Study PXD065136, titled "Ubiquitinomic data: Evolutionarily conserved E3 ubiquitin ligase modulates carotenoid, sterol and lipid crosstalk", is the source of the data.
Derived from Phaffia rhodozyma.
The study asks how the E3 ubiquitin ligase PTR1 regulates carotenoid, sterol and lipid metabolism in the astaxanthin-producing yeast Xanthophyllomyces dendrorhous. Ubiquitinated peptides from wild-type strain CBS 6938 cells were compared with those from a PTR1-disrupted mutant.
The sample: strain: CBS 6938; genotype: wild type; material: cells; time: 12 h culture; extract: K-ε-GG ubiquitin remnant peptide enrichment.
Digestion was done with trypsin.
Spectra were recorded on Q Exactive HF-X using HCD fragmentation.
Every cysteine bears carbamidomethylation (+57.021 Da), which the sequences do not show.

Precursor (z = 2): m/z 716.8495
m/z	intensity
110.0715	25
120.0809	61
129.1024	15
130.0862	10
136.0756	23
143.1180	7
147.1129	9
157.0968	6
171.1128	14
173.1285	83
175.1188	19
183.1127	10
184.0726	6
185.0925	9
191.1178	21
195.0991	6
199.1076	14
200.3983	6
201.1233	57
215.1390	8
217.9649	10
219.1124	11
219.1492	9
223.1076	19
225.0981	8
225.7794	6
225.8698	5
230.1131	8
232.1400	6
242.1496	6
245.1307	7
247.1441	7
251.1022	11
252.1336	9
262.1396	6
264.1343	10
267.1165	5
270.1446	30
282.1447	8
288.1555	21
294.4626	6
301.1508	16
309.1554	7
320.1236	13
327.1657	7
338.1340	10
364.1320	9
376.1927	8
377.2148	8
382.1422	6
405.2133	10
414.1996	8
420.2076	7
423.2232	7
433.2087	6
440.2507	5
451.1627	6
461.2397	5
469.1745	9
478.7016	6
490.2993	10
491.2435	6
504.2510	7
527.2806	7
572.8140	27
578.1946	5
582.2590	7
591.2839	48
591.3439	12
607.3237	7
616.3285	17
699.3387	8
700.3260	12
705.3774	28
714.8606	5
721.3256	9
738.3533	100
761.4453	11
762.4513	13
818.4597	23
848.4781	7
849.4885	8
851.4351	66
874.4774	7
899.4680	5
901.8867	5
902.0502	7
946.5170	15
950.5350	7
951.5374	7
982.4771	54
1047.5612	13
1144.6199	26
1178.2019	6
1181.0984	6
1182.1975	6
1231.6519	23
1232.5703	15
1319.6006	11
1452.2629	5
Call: LSSYMIFSQSNR
How sure: confident, 99%
Alternative assignments: none
PTMs: none | Formula: C62H97N17O20S | Calculated mass: 1431.6816 Da | Matched intensity: 50% | Cleavages seen: 10 of 11 | Protein: HMG box-containing protein (A0A0F7SYF4) | Location: 42-53 | Protein's organism: Phaffia rhodozyma | Cleavage: one end was not made by the enzyme | Order not shown by the fragments: S10-N11
Peak assignments:
175.1188 y1
376.1927 y3
504.2510 y4
591.2839 y5
738.3533 y6
851.4351 y7
982.4771 y8
1232.5703 y10
1319.6006 y11
201.1233 b2
288.1555 b3
582.2590 b5
721.3256 y6-NH3
183.1127 b2-H2O
270.1446 b3-H2O
433.2087 b4-H2O
173.1285 a2
223.1076 internal SY-CO
245.1307 internal MI
251.1022 internal SY
320.1236 internal SSY-H2O
338.1340 internal SSY
364.1320 internal SYM-H2O
382.1422 internal SYM
469.1745 internal SSYM
120.0809 imm F
136.0756 imm Y